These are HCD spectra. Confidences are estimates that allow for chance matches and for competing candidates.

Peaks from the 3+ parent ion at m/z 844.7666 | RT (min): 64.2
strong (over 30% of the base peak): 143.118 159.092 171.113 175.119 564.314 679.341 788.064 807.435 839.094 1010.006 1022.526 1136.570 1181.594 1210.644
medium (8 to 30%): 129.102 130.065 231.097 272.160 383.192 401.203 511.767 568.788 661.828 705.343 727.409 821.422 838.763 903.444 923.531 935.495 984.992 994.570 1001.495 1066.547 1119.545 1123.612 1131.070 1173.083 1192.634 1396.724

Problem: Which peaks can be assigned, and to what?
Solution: a2 143.118 | imm. W 159.092 | b2 171.113 | y1 175.119 | internal-TE 231.097 | b3 272.160 | b4-H2O 383.192 | b4 401.203 | y8^2 511.767 | y4 564.314 | y9^2 568.788 | y10^2 661.828 | y5 679.341 | y11^2 705.343 | b7 727.409 | y20^3 788.064 | y6 807.435 | precursor-H2O^3 838.763 | precursor-NH3^3 839.094 | y15^2 903.444 | b9 923.531 | y7 935.495 | b18^2 984.992 | b10 994.570 | y17-NH3^2 1001.495 | y17^2 1010.006 | y8 1022.526 | y18^2 1066.547 | y9-NH3 1119.545 | b11 1123.612 | y19^2 1131.070 | y9 1136.570 | y20-NH3^2 1173.083 | y20^2 1181.594 | b12-H2O 1192.634 | b12 1210.644 | b13 1396.724

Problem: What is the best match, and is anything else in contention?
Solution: AVTELGRPVAESWNSQKDFLER
Certainty: confident, 99%